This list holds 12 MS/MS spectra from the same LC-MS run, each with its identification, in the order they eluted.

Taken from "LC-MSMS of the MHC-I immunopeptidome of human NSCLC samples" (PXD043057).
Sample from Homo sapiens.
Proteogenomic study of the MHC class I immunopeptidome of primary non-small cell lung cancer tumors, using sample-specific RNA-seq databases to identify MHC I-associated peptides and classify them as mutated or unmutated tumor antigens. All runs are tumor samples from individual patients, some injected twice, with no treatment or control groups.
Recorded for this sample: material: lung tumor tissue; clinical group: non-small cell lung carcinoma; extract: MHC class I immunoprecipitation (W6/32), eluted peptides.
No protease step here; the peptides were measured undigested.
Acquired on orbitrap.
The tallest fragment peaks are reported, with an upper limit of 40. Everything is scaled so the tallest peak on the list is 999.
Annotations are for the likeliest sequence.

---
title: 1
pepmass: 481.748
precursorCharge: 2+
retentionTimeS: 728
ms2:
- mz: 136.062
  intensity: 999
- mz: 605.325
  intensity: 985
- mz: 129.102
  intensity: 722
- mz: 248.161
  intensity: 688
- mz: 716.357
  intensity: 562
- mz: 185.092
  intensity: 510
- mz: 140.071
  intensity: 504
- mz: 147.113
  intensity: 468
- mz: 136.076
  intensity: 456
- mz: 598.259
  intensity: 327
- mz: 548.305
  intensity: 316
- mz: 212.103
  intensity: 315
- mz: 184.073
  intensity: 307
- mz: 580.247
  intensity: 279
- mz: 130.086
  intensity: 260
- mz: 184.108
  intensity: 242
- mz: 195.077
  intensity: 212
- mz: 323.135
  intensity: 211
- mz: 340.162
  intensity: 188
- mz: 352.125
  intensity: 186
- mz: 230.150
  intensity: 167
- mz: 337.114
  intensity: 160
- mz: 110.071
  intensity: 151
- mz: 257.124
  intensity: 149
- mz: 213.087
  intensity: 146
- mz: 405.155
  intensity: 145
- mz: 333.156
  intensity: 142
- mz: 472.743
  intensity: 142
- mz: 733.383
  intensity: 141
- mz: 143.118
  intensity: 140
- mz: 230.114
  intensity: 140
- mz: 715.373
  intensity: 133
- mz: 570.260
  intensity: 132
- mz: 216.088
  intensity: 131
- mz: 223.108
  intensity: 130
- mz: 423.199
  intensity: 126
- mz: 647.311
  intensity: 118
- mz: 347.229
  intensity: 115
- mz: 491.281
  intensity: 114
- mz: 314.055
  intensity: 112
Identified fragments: 147.113 (y1 +K); 248.161 (y2 +T); 347.229 (y3 +V); 491.281 (y5 +GS); 548.305 (y6 +G); 605.325 (y7 +G); 733.383 (y8 +Q); 230.114 (b2 +QT); 129.102 (y1-18); 130.086 (y1-17); 230.150 (y2-18); 715.373 (y8-18); 716.357 (y8-17); 212.103 (b2-18); 213.087 (b2-17); 340.162 (b3-18); 598.259 (b7-18); 472.743 (precursor-18^2)
Possible sequences:
1. QTQGGGSVTK (confidence 99%)
Species: Homo sapiens

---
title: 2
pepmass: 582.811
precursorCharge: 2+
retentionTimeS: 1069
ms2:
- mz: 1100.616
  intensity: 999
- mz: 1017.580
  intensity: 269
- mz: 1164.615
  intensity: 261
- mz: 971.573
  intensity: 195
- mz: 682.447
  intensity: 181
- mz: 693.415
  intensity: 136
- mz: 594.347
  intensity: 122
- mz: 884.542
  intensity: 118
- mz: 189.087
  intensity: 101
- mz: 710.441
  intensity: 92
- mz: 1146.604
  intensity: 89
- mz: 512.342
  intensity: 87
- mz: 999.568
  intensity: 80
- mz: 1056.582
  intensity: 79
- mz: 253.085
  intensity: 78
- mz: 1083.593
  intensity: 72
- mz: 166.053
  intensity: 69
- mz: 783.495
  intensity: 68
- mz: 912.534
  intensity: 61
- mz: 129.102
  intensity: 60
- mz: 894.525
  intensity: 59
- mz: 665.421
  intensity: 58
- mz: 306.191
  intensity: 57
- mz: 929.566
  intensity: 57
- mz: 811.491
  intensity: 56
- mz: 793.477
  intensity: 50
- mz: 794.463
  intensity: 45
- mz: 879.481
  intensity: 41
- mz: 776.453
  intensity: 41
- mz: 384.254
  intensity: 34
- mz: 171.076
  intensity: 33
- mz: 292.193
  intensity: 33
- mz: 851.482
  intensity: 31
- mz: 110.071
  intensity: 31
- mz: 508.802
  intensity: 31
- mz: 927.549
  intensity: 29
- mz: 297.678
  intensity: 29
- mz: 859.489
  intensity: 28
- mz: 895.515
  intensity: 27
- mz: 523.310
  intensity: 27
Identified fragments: 166.053 (y1 +M[Oxidation]); 253.085 (y2 +S); 306.191 (b5^2); 710.441 (b6 +V); 811.491 (b7 +T); 912.534 (b8 +T); 999.568 (b9 +S); 189.087 (y2-64); 523.310 (b4-17); 594.347 (b5-17); 297.678 (b5-17^2); 693.415 (b6-17); 793.477 (b7-18); 794.463 (b7-17); 894.525 (b8-18); 895.515 (b8-17); 682.447 (a6); 783.495 (a7); 884.542 (a8); 971.573 (a9); 1164.615 (precursor)
Possible sequences:
1. RRNIAVTTSM[Oxidation] (confidence 99%)
Species: Homo sapiens

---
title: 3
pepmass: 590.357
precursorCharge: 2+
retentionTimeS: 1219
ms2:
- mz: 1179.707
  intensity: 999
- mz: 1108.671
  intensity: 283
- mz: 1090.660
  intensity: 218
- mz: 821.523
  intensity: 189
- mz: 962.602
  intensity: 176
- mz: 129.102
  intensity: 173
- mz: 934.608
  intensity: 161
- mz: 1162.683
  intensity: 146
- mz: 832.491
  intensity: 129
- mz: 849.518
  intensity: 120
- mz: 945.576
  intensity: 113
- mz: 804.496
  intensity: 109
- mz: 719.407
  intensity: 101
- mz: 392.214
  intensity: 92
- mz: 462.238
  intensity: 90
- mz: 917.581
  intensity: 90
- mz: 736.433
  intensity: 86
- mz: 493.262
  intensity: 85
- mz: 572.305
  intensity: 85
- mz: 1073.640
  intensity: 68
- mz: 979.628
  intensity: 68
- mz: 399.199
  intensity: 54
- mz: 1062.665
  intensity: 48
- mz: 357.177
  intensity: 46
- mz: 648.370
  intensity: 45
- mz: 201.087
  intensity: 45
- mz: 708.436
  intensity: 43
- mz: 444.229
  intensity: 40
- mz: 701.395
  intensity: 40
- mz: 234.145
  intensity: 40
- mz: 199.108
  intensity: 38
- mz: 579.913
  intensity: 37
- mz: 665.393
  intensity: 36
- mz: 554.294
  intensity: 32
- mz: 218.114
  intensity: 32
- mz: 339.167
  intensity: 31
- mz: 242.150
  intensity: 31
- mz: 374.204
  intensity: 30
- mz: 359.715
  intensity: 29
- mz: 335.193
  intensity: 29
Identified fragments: 218.114 (y2 +QA); 665.393 (b5); 736.433 (b6 +A); 849.518 (b7 +I); 962.602 (b8 +L); 1090.660 (b9 +Q); 201.087 (y2-17); 648.370 (b5-17); 719.407 (b6-17); 359.715 (b6-18^2); 832.491 (b7-17); 945.576 (b8-17); 1073.640 (b9-17); 708.436 (a6); 821.523 (a7); 934.608 (a8); 1062.665 (a9); 1179.707 (precursor)
Possible sequences:
1. RRHSKAILQA (confidence 99%)
Species: Homo sapiens

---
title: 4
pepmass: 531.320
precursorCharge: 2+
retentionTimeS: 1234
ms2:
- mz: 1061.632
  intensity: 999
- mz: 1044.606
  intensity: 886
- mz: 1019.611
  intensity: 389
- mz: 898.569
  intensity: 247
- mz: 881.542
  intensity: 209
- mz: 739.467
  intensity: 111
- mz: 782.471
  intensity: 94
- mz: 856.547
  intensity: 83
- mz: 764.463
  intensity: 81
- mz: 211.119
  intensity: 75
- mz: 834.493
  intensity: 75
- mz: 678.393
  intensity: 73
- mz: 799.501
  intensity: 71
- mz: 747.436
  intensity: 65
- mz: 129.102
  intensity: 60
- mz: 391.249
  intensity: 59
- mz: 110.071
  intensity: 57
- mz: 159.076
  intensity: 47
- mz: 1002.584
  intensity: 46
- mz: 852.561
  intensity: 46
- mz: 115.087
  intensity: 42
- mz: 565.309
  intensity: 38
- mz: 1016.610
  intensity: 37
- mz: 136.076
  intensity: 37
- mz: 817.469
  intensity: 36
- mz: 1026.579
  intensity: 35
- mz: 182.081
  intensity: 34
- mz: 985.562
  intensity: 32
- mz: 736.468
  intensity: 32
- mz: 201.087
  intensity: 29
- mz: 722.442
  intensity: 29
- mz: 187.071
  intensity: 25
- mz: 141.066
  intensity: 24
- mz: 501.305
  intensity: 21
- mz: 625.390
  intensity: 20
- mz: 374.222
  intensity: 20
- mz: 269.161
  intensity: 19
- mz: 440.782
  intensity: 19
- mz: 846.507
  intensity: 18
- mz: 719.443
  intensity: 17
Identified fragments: 182.081 (y1 +Y); 565.309 (y5); 678.393 (y6 +I); 834.493 (y7 +R); 625.390 (b6); 391.249 (b7^2 +R); 440.782 (b8^2 +V); 817.469 (y7-17); 211.119 (b2-17); 764.463 (b7-17); 1061.632 (precursor); 136.076 (imm Y)
Possible sequences:
1. ARRIGARVY (confidence 90%)
Species: Homo sapiens

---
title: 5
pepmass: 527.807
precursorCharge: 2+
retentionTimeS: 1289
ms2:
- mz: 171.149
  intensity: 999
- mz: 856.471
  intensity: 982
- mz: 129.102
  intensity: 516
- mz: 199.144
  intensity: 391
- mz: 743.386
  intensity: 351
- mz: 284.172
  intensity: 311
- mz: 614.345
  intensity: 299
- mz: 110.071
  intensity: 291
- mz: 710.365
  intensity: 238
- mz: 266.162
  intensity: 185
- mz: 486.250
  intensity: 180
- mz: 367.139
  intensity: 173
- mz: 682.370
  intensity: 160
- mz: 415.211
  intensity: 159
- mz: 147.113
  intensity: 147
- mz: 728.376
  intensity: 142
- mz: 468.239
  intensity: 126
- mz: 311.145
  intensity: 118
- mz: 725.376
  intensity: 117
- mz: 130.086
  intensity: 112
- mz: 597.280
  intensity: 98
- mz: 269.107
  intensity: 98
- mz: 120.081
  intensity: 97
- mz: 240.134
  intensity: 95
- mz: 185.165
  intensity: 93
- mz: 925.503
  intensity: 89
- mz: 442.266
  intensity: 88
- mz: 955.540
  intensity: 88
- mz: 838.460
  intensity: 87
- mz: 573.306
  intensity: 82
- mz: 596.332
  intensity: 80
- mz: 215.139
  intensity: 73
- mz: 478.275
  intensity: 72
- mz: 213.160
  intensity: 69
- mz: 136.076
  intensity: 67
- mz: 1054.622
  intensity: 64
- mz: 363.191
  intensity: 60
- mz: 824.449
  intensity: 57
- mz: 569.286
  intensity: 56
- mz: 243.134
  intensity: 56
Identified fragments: 147.113 (y1 +K); 284.172 (y2 +H); 415.211 (y3 +M); 486.250 (y4 +A); 614.345 (y5 +K); 743.386 (y6 +E); 856.471 (y7 +L); 955.540 (y8 +V); 478.275 (y8^2); 199.144 (b2 +VV); 129.102 (y1-18); 130.086 (y1-17); 266.162 (y2-18); 468.239 (y4-18); 725.376 (y6-18); 363.191 (y6-18^2); 838.460 (y7-18); 171.149 (a2); 185.165 (internal VL-28); 213.160 (internal VL); 215.139 (internal LE-28); 243.134 (internal LE); 269.107 (internal MH); 442.266 (internal LEKA); 110.071 (imm H)
Possible sequences:
1. VVLEKAMHK (confidence 99%)
Species: Homo sapiens

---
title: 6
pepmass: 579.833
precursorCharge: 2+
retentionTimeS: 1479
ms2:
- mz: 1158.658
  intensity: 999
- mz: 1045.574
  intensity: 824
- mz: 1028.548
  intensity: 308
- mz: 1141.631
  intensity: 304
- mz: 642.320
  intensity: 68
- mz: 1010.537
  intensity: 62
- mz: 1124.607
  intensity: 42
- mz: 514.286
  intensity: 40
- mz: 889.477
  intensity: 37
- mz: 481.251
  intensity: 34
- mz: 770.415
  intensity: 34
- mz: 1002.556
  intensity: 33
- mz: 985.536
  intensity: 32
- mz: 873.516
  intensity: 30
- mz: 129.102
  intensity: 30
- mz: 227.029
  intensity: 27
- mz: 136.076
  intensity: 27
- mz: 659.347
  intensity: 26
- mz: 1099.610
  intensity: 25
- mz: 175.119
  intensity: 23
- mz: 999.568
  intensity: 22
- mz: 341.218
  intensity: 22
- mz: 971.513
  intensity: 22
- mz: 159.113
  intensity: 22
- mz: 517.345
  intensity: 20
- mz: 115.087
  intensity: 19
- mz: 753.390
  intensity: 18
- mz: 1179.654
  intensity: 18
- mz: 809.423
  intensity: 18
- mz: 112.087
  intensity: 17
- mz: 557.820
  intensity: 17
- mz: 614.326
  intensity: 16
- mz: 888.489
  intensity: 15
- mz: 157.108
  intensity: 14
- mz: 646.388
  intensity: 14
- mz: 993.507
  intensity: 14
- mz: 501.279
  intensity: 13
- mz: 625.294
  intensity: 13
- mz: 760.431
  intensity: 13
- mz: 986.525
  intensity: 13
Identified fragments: 517.345 (y4); 646.388 (y5 +E); 873.516 (y7 +NL); 1002.556 (y8 +E); 642.320 (b5); 770.415 (b6 +K); 514.286 (b8^2 +TR); 985.536 (y8-17); 625.294 (b5-17); 753.390 (b6-17); 1010.537 (b8-17); 614.326 (a5); 1158.658 (precursor); 112.087 (imm R-17)
Possible sequences:
1. RENLEKTRL (confidence 90%)
Species: Homo sapiens

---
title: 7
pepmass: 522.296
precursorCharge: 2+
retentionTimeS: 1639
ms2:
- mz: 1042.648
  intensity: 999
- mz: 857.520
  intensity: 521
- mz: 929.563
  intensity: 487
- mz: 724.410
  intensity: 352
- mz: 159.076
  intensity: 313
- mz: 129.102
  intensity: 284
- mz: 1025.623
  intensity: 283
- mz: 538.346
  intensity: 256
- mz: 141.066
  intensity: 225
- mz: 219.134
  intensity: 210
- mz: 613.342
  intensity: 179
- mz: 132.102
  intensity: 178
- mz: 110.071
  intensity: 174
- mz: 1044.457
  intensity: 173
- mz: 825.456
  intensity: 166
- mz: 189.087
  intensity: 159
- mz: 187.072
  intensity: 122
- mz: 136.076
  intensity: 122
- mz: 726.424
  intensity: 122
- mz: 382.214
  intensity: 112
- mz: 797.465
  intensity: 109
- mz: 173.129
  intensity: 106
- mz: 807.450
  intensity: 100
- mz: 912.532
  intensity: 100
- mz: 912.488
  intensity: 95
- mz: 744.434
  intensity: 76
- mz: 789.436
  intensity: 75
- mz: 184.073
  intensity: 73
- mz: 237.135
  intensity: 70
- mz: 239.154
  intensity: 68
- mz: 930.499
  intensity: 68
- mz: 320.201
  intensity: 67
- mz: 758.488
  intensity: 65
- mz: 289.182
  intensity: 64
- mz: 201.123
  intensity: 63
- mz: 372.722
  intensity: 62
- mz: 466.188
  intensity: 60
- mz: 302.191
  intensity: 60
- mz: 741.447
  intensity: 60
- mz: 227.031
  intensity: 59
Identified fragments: 132.102 (y1 +L); 219.134 (y2 +S); 857.520 (y8); 187.072 (b2 +GE); 724.410 (b7); 825.456 (b8 +T); 912.488 (b9 +S); 201.123 (y2-18); 807.450 (b8-18); 159.076 (a2); 797.465 (a8); 538.346 (internal PRVGK)
Possible sequences:
1. GEPRVGKTSL (confidence 90%)
Species: Homo sapiens

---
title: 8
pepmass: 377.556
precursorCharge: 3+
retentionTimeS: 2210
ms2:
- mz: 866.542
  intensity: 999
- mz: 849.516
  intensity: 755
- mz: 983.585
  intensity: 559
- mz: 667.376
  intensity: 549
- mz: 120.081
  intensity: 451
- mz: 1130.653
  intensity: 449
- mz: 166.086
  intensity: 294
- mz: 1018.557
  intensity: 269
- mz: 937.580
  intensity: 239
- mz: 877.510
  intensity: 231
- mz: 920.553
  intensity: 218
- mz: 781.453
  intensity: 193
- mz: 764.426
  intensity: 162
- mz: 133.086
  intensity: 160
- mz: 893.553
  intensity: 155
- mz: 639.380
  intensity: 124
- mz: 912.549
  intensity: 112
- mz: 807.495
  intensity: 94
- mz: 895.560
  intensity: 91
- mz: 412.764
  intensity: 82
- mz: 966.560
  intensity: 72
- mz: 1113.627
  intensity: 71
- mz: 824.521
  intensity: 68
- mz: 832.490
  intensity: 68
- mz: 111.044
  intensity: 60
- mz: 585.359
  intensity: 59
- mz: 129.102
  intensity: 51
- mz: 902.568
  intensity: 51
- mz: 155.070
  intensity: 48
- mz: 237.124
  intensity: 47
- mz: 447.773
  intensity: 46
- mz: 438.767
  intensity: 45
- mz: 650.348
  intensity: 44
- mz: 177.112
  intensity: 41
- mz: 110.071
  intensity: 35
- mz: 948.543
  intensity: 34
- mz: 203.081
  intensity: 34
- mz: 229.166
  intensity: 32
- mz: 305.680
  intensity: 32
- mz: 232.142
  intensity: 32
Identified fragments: 166.086 (y1 +F); 237.124 (y2 +A); 781.453 (b7); 447.773 (b8^2 +I); 305.680 (b5-17^2); 667.376 (b6-17); 764.426 (b7-17); 877.510 (b8-17); 438.767 (b8-18^2); 948.543 (b9-17); 1130.653 (precursor); 120.081 (imm F)
Possible sequences:
1. RRASRGPIAF (confidence 90%)
Species: Homo sapiens

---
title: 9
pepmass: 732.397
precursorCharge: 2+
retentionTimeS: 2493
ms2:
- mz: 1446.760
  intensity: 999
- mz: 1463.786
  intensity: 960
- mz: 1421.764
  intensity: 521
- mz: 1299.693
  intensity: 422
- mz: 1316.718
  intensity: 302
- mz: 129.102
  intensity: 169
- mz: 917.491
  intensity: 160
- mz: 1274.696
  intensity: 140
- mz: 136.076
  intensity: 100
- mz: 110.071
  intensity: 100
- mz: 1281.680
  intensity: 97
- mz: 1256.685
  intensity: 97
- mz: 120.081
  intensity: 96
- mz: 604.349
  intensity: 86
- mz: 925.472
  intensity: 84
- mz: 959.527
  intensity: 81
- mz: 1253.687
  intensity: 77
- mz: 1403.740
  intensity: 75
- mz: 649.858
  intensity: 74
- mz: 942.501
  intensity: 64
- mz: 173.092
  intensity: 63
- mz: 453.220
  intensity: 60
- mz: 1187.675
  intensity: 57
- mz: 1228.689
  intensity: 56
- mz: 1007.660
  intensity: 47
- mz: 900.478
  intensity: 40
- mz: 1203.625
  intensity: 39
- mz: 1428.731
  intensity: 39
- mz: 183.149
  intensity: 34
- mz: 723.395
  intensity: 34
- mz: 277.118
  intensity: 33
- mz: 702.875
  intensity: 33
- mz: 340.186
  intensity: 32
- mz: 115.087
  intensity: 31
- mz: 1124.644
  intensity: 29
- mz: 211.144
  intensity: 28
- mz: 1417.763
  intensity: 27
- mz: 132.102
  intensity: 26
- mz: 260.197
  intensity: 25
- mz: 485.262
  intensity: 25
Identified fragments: 917.491 (y7); 959.527 (b7); 649.858 (b10^2 +PLE); 277.118 (y2-18); 1203.625 (y9-17); 942.501 (b7-17); 1281.680 (b10-17); 723.395 (precursor-18^2); 1463.786 (precursor); 120.081 (imm F)
Possible sequences:
1. SRFRQQRPLEF (confidence 90%)
Species: Homo sapiens

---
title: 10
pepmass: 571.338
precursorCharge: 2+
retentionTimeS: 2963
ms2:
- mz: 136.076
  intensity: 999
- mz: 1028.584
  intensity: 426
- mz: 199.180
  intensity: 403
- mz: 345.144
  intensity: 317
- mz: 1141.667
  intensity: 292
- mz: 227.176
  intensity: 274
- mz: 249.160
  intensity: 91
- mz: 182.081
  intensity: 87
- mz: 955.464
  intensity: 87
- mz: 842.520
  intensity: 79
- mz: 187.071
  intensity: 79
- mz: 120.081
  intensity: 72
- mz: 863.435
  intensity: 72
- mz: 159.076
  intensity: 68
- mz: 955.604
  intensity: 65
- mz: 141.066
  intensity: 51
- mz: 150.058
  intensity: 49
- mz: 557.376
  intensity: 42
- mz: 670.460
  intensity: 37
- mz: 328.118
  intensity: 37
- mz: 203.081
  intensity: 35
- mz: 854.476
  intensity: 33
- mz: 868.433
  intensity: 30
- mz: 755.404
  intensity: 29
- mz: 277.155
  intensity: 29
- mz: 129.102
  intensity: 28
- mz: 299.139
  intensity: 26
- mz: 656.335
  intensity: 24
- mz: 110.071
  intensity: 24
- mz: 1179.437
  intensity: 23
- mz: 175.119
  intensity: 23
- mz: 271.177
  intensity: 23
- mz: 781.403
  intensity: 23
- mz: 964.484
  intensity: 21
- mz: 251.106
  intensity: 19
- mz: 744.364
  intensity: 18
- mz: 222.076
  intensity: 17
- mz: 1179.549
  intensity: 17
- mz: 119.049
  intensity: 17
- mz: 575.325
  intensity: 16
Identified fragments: 557.376 (y5); 670.460 (y6 +L); 955.604 (y8 +ER); 187.071 (b2 +GE); 656.335 (b6); 755.404 (b7 +V); 854.476 (b8 +V); 271.177 (y2-17); 159.076 (a2); 1141.667 (precursor)
Possible sequences:
1. GEERLAVVRL (confidence 90%)
Species: Homo sapiens
Probably mixed in: GESSLRNFTM, 2+, precursor 571.27. Ions: 150.058 (y1); 251.106 (y2); 744.364 (b7); 781.403 (y6); 868.433 (y7); 955.464 (y8)

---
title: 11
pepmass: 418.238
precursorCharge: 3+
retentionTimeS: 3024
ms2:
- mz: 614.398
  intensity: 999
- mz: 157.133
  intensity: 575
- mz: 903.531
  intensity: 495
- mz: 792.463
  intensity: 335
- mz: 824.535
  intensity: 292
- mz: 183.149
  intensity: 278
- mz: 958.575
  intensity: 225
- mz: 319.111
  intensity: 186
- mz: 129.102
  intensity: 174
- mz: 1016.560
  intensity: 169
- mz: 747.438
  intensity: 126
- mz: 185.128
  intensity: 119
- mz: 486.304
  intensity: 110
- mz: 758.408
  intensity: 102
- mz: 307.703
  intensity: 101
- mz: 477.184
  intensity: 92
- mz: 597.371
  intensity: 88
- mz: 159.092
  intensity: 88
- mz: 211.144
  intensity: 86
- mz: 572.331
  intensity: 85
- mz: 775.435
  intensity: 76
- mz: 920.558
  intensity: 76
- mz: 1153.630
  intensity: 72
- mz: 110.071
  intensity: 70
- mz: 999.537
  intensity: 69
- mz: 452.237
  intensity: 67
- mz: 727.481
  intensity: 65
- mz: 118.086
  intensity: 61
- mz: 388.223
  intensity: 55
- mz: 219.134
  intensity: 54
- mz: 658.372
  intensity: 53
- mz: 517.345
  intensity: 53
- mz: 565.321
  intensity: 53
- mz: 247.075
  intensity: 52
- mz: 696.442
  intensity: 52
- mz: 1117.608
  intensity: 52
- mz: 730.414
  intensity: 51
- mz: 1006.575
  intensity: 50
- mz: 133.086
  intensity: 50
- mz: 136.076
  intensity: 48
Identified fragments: 118.086 (y1 +V); 219.134 (y2 +T); 775.435 (b5); 388.223 (b5^2); 903.531 (b6 +K); 572.331 (b4-17); 758.408 (b5-17); 1016.560 (b7-18); 1117.608 (b8-18); 747.438 (a5); 136.076 (imm Y); 159.092 (imm W)
Possible sequences:
1. RRYLWKMTV (confidence 99%)
Species: Homo sapiens
Probably mixed in: AIMDPLPLRTK, 3+, precursor 418.91. Ions: 185.128 (b2); 517.345 (y4); 614.398 (y5); 727.481 (y6); 824.535 (y7)

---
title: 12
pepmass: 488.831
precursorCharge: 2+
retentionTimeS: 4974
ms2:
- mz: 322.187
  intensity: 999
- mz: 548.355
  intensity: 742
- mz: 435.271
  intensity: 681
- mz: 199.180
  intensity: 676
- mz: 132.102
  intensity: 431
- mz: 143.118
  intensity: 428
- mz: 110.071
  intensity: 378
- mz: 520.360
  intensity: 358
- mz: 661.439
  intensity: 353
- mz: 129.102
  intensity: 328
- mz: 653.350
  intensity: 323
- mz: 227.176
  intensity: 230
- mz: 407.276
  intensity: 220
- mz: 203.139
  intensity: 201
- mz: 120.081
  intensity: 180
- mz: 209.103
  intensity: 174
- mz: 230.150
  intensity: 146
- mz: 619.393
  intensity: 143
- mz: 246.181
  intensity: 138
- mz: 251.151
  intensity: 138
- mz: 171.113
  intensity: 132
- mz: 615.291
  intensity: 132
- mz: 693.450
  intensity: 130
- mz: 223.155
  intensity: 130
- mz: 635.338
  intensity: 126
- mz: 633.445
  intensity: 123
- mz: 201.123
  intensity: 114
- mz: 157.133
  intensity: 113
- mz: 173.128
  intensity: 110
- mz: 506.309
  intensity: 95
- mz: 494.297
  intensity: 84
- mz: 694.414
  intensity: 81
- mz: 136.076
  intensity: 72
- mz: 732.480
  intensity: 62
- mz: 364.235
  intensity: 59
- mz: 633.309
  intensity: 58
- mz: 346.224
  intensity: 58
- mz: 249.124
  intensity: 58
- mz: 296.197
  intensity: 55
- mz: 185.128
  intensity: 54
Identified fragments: 132.102 (y1 +L); 209.103 (b2 +AH); 322.187 (b3 +L); 435.271 (b4 +L); 548.355 (b5 +L); 661.439 (b6 +L); 732.480 (b7 +A); 227.176 (y2-18); 407.276 (a4); 520.360 (a5); 633.445 (a6); 157.133 (internal LA-28); 185.128 (internal LA); 223.155 (internal HL-28); 251.151 (internal HL); 364.235 (internal HLL); 110.071 (imm H)
Possible sequences:
1. AHLLLLALL (confidence 85%)